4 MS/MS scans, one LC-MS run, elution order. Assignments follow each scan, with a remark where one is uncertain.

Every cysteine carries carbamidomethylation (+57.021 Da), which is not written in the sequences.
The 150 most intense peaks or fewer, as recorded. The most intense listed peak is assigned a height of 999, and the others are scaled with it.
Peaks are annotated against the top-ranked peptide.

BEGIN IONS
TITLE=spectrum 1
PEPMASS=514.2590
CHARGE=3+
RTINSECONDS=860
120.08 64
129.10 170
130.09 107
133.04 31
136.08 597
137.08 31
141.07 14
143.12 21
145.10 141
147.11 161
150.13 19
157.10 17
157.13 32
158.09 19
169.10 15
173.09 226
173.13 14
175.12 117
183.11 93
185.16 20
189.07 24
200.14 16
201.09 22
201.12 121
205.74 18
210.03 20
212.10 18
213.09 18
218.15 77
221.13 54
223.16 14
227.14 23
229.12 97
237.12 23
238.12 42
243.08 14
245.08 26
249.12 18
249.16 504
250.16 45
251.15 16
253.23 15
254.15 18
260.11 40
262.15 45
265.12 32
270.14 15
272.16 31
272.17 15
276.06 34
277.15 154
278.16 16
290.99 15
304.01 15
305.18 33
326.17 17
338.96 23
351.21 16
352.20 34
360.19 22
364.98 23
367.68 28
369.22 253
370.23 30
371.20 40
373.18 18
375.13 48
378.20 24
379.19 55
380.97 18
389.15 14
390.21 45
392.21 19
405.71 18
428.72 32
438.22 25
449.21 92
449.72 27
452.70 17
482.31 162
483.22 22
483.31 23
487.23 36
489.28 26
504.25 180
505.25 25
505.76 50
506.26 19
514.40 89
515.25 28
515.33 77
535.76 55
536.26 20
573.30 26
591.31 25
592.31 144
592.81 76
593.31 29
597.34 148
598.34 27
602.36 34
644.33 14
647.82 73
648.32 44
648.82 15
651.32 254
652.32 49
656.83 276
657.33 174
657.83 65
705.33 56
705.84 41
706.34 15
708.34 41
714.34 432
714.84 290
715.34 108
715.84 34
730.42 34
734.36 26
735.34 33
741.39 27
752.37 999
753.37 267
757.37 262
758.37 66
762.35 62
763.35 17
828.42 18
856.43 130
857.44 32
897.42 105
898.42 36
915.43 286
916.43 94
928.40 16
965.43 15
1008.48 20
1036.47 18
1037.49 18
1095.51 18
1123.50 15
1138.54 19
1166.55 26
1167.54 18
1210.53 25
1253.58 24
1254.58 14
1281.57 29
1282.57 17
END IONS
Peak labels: 147.11 -> y1 +K, 218.15 -> y2 +A, 305.18 -> y3 +S, 392.21 -> y4 +S, 535.76 -> y10++, 592.31 -> y11++ +L, 656.83 -> y12++ +E, 438.22 -> y12+++, 714.34 -> y13++ +D, 229.12 -> b2 +LD, 129.10 -> y1-H2O, 130.09 -> y1-NH3, 200.14 -> y2-H2O, 647.82 -> y12-H2O++, 705.33 -> y13-H2O++, 201.12 -> a2, 536.26 -> y10++ iso1, 592.81 -> y11++ iso1, 593.31 -> y11++ iso2, 648.32 -> y12-H2O++ iso1, 648.82 -> y12-H2O++ iso2, 657.33 -> y12++ iso1, 657.83 -> y12++ iso2, 705.84 -> y13-H2O++ iso1, 706.34 -> y13-H2O++ iso2, 714.84 -> y13++ iso1, 715.34 -> y13++ iso2, 715.84 -> y13++ iso3
Best hit: LDELRDEGKASSAK with a sodium ion in place of a proton (+21.982 Da) (unlocalised) (probable)
Observed mass: 1539.755 Da

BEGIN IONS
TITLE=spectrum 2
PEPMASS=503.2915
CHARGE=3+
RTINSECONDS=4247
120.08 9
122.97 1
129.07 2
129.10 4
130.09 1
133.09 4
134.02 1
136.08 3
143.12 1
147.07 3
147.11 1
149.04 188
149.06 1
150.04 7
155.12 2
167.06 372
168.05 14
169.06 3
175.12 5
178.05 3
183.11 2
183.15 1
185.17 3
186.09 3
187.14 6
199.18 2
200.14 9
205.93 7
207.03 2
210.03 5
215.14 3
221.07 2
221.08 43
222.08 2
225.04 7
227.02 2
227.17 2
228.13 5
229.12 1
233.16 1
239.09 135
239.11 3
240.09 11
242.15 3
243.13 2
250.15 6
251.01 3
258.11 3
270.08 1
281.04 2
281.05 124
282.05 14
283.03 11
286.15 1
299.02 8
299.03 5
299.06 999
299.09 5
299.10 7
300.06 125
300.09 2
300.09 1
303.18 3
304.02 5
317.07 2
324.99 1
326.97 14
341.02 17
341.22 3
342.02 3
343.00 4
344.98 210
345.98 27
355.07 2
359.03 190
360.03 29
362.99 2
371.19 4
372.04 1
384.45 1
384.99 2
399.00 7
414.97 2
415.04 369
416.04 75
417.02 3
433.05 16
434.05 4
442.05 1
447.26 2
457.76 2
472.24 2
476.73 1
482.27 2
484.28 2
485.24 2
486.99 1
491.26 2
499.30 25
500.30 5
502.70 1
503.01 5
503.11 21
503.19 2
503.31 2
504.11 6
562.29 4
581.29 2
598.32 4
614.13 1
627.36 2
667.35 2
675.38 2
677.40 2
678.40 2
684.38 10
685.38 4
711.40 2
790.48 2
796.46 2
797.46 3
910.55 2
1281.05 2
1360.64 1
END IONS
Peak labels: 175.12 -> y1 +R, 303.18 -> y2 +Q, 499.30 -> y4 +PV, 250.15 -> y4++, 627.36 -> y5 +Q, 684.38 -> y6 +G, 797.46 -> y7 +L, 910.55 -> y8 +L, 228.13 -> b2 +NI, 341.22 -> b3 +L, 598.32 -> b5 +QE, 711.40 -> b6 +L, 286.15 -> y2-NH3, 482.27 -> y4-NH3, 667.35 -> y6-NH3, 447.26 -> y8-NH3++, 581.29 -> b5-NH3, 200.14 -> a2, 500.30 -> y4 iso1, 685.38 -> y6 iso1
Best hit: NILQELLGQPVQR (unlikely)
Observed mass: 1506.853 Da

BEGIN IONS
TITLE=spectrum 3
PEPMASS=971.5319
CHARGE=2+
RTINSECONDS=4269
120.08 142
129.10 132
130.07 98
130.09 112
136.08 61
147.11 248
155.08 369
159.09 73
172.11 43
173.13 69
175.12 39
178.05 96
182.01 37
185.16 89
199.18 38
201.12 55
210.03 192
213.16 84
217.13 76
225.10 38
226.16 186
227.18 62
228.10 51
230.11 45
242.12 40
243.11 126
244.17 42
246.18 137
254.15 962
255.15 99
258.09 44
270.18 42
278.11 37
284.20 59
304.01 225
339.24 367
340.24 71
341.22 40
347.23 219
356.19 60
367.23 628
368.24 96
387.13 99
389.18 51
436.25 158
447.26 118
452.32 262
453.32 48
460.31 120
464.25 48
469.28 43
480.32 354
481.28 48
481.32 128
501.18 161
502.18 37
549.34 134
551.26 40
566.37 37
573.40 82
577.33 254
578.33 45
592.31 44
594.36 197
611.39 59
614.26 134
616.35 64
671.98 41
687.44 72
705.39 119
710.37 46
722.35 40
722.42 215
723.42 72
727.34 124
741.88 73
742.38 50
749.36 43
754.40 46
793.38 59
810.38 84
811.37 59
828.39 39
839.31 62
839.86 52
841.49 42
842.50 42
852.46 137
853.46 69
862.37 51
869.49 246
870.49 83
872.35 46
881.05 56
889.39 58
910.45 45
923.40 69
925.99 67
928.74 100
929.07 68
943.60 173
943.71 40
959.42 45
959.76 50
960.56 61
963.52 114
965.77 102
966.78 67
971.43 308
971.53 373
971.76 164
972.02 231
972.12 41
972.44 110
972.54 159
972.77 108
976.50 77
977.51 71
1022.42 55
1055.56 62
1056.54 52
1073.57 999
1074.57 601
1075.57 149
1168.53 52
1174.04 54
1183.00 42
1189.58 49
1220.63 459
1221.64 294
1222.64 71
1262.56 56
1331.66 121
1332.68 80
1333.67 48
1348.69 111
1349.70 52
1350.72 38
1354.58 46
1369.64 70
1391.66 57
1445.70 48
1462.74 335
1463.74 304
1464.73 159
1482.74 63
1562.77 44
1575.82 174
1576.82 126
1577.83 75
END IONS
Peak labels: 147.11 -> y1 +K, 246.18 -> y2 +V, 347.23 -> y3 +T, 460.31 -> y4 +L, 573.40 -> y5 +L, 687.44 -> y6 +N, 1073.57 -> y9 +PCE, 1220.63 -> y10 +F, 1348.69 -> y11 +Q, 1462.74 -> y12 +N, 1575.82 -> y13 +L, 155.08 -> b2 +PG, 254.15 -> b3 +V, 367.23 -> b4 +L, 480.32 -> b5 +L, 594.36 -> b6 +N, 722.42 -> b7 +Q, 869.49 -> b8 +F, 1482.74 -> b13, 129.10 -> y1-H2O, 130.09 -> y1-NH3, 1055.56 -> y9-H2O, 1056.54 -> y9-NH3, 1331.66 -> y11-NH3, 1445.70 -> y12-NH3, 577.33 -> b6-NH3, 705.39 -> b7-NH3, 852.46 -> b8-NH3, 226.16 -> a3, 339.24 -> a4, 452.32 -> a5, 566.37 -> a6, 841.49 -> a8, 971.53 -> precursor++, 173.13 -> TV-CO internal, 185.16 -> VL-CO internal, 199.18 -> LL-CO internal, 201.12 -> TV internal, 213.16 -> VL internal, 227.18 -> LL internal, 243.11 -> NQ internal, 258.09 -> PC internal, 270.18 -> GVL internal, 341.22 -> LLN internal, 356.19 -> LNQ internal, 387.13 -> PCE internal, 469.28 -> LLNQ internal, 501.18 -> PCEN internal, 614.26 -> PCENL internal, 727.34 -> PCENLL internal, 120.08 -> imm F, 255.15 -> b3 iso1, 340.24 -> a4 iso1, 368.24 -> b4 iso1, 453.32 -> a5 iso1, 481.32 -> b5 iso1, 502.18 -> PCEN internal iso1, 578.33 -> b6-NH3 iso1, 723.42 -> b7 iso1, 842.50 -> a8 iso1, 853.46 -> b8-NH3 iso1, 870.49 -> b8 iso1, 972.02 -> precursor++ iso1, 1074.57 -> y9 iso1, 1075.57 -> y9 iso2, 1221.64 -> y10 iso1, 1222.64 -> y10 iso2, 1349.70 -> y11 iso1, 1463.74 -> y12 iso1, 1464.73 -> y12 iso2, 1576.82 -> y13 iso1, 1577.83 -> y13 iso2
Best hit: PGVLLNQFPCENLLTVK (confident)
Error: +5.1 ppm
Observed mass: 1941.049 Da

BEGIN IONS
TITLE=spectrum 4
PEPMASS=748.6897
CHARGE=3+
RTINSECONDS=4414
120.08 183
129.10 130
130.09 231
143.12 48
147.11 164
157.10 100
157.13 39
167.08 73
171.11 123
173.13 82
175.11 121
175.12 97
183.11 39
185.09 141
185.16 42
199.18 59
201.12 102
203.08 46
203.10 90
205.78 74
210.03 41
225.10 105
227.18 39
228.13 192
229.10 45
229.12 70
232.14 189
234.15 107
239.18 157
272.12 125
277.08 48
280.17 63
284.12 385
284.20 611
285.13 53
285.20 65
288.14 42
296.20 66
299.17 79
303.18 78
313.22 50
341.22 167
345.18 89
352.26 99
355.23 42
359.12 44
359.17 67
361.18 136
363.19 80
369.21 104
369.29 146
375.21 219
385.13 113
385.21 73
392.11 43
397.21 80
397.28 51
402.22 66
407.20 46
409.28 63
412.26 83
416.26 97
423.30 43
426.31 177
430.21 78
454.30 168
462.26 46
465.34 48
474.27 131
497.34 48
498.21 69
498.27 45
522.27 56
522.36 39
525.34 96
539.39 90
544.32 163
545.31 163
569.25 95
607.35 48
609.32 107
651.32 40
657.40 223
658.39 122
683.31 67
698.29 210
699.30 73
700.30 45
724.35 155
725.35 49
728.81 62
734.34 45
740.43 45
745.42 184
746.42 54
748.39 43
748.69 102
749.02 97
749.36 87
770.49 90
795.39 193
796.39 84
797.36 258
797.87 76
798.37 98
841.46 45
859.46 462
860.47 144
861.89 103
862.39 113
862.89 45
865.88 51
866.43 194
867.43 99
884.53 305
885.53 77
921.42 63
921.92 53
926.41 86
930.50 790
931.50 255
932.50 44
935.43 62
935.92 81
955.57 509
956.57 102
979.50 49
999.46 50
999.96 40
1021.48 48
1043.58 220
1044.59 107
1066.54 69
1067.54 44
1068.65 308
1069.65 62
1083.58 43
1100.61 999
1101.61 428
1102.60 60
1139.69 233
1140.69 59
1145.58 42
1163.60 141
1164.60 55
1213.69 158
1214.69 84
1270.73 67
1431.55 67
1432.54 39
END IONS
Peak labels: 147.11 -> y1 +K, 375.21 -> y3 +PM, 522.27 -> y4 +F, 651.32 -> y5 +E, 921.42 -> y16++, 1021.48 -> y18++ +SL, 203.10 -> b2 +TT, 129.10 -> y1-H2O, 130.09 -> y1-NH3, 185.09 -> b2-H2O, 272.12 -> b3-H2O, 385.21 -> b4-H2O, 175.11 -> a2, 748.69 -> precursor+++, 120.08 -> imm F, 749.02 -> precursor+++ iso1, 749.36 -> precursor+++ iso2, 921.92 -> y16++ iso1
Best hit: TTSLILDTPQAADLDEFPMK + a potassium ion in place of a proton (+37.956 Da) (site open) (possible)
Observed mass: 2243.047 Da

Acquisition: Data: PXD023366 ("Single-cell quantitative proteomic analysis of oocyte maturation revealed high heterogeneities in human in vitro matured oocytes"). The sample was taken from Homo sapiens. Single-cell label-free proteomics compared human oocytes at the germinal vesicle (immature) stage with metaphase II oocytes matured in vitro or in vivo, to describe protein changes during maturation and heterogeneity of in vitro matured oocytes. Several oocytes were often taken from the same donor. Sample details: material: oocyte (single cell); time: metaphase II; treatment: in vivo maturation. The peptides come from proteins digested with trypsin. The mass spectrometer used was Q Exactive HF, with HCD as the fragmentation method.